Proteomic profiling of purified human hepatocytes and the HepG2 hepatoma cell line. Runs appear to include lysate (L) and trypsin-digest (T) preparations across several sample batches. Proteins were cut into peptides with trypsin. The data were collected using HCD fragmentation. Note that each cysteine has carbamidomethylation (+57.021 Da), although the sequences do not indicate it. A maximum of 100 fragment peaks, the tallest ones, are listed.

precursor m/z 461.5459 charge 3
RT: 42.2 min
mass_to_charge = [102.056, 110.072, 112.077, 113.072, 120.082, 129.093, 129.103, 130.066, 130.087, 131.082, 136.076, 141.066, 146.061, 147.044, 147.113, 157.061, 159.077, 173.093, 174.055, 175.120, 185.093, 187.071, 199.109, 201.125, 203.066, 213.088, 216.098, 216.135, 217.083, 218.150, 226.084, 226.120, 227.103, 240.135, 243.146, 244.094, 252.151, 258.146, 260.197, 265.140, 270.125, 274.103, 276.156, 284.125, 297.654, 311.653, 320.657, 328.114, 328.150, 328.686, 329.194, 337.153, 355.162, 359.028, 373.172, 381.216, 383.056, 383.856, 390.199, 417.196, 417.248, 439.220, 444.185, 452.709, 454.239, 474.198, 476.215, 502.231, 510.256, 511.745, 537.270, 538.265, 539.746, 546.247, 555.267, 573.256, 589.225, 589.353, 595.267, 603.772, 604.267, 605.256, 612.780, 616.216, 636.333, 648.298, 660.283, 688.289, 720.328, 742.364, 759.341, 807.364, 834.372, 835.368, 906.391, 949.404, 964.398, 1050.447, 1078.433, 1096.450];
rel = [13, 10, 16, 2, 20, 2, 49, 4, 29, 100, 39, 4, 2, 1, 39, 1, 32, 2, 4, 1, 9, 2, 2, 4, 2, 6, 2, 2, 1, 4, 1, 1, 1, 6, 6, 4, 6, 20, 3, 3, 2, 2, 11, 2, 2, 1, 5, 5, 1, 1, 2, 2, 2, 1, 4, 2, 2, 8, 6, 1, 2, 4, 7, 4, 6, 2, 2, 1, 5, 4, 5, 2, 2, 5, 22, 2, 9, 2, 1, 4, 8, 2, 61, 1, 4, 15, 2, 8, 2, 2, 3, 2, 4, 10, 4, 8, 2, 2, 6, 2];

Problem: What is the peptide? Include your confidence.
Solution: SADSDRDVFNEK (confidence 0.99)

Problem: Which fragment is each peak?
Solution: [(131.082, "a2"), (612.780, "y10(2+)"), (129.103, "y1-18"), (147.113, "y1"), (159.077, "b2"), (130.087, "y1-17"), (555.267, "y9(2+)"), (120.082, "immonium F"), (258.146, "y2-18"), (648.298, "y11(2+)"), (102.056, "immonium E"), (276.156, "y2"), (604.267, "y10-17(2+)"), (454.239, "y7(2+)"), (390.199, "y3"), (537.270, "y4"), (244.094, "NE internal"), (141.066, "b2-18"), (373.172, "y3-17"), (636.333, "y5"), (603.772, "y10-18(2+)"), (130.066, "y2-17(2+)"), (511.745, "y8(2+)"), (187.071, "AD internal"), (474.198, "DSDR internal"), (203.066, "DS internal"), (274.103, "b3"), (476.215, "DVFN internal"), (216.098, "NE-28 internal"), (226.084, "NE-18 internal")]

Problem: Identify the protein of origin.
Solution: Peptidylprolyl isomerase domain and WD repeat-containing protein 1 (PPWD1, Q96BP3), residues 461 to 472.